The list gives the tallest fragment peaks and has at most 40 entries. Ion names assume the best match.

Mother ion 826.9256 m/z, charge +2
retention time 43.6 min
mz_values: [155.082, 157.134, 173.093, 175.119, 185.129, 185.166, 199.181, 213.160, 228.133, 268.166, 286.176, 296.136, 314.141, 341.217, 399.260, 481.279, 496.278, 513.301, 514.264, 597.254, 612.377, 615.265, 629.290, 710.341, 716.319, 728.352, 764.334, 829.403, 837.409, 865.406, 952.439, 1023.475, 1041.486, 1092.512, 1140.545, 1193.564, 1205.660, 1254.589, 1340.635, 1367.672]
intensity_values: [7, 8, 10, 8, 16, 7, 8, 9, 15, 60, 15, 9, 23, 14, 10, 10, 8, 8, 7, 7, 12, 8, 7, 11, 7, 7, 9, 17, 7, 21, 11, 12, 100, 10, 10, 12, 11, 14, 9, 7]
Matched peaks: 314.141 y3; 514.264 y5; 629.290 y6; 716.319 y7; 829.403 y8; 1041.486 y10; 1140.545 y11; 1254.589 y12; 1367.672 y13; 173.093 b2; 286.176 b3; 399.260 b4; 513.301 b5; 612.377 b6; 296.136 y3-18; 1023.475 y10-18; 155.082 b2-18; 268.166 b3-18; 496.278 b5-17; 228.133 LN internal; 341.217 LLN internal; 615.265 PDLSDS internal
Peptide matches:
  ATLLNVPDLSDSIHSA (prob. 0.99)
Modifications: none | Calculated monoisotopic mass: 1651.8417 Da | Precursor mass error: -3.1 ppm | Precursor neutral mass: 1651.837 Da

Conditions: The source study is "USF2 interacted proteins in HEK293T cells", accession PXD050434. Organism(s): Homo sapiens. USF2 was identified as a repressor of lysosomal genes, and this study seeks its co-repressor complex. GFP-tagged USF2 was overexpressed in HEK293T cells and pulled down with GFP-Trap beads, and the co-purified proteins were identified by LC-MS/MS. Conditions of this sample: strain: HEK293T; material: cells; genotype: overexpression of GFP-USF2; treatment: GFP-Trap pull-down (bait GFP-USF2); extract: GFP-Trap eluate. For digestion, trypsin was used. MS/MS on Orbitrap Exploris 240, fragmentation by HCD.